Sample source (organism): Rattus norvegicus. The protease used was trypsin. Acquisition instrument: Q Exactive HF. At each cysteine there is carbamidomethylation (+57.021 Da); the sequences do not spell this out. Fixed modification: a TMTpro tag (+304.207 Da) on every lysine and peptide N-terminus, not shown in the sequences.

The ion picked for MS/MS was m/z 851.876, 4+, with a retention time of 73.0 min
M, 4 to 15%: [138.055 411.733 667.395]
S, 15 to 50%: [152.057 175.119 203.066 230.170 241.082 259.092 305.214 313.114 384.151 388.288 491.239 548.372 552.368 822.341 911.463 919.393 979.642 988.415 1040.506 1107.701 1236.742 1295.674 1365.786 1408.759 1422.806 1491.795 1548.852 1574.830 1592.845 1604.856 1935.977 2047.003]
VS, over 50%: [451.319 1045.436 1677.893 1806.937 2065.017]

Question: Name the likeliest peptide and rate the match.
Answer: EKLQEEGGS[Phospho]EEEEVGS[Phospho]PSEDGMQR, high, 99%

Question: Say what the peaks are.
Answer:
y1: 175.119
int EE-H2O: 241.082
int EE: 259.092
whole tag: 305.214
y4: 491.239
y7: 822.341
y8: 919.393
b3: 979.642
y9-H3PO4: 988.415
y10-H3PO4: 1045.436
b4: 1107.701
b5: 1236.742
b6: 1365.786
b7: 1422.806
b9-H3PO4: 1548.852
b10-H3PO4: 1677.893
b11-H3PO4: 1806.937
b12-H3PO4: 1935.977
b13-H3PO4: 2065.017

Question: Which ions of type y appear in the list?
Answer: y1, y4, y7 and y8.

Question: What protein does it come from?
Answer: PWP1 homolog, endonuclein (Pwp1, A0ABK0LFY1), residues 41 to 64; the same sequence is also encoded elsewhere (other genes: 1).

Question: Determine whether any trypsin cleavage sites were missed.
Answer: Cleavage did not occur after K2; the total is 1.

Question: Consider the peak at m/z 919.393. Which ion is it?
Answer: For m/z 919.393, the assignment is y8: the last 8 residues (PSEDGMQR), charge 1+.